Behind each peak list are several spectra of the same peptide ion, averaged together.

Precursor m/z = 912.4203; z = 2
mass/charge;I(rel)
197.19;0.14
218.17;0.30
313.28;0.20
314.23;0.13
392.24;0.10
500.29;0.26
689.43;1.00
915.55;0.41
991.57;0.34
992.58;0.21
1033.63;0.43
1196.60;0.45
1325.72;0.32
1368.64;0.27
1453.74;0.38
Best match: LEQEEYVEDGIDWAK [90%]
PTMs: none
Peak identities: 218.17 [y2] | 500.29 [b4] | 689.43 [y6] | 1453.74 [y12]

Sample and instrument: Sample organism: Zea mays. Fragmentation was carried out by HCD. Fragment m/z values are accurate only to about 0.5.